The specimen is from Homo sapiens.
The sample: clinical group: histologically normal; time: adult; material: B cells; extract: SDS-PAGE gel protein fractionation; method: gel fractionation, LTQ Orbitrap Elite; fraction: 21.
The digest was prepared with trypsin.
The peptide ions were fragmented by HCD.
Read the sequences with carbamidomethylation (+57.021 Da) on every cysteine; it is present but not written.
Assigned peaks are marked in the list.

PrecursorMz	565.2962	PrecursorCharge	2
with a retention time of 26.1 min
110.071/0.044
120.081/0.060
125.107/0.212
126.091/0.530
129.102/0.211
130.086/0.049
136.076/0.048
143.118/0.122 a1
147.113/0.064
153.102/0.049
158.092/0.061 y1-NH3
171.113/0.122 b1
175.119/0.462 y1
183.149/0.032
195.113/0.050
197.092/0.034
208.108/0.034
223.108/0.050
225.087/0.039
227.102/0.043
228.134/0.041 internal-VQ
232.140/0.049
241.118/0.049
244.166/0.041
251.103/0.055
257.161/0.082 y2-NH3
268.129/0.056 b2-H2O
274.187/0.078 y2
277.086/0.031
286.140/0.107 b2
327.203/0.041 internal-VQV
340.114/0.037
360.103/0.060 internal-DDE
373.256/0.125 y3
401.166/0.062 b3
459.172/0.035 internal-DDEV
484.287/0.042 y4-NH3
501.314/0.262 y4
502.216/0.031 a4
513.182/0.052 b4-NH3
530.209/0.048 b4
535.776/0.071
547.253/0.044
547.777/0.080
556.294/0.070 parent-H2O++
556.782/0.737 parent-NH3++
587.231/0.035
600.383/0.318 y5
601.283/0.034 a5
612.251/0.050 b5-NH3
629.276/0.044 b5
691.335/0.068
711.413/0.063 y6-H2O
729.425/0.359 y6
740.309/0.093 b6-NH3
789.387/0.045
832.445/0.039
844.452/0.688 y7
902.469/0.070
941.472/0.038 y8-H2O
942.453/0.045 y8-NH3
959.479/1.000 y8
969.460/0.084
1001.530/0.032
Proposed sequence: [Acetyl]-KDDEVQVVR (confidence 99%)
PTMs: acetylation on the N-terminus
Calculated mass: 1128.5775 Da
Mass error: +0.3 ppm
Share of listed intensity explained: 69%
Neutral mass: 1128.578 Da
Stretches of unproven order: none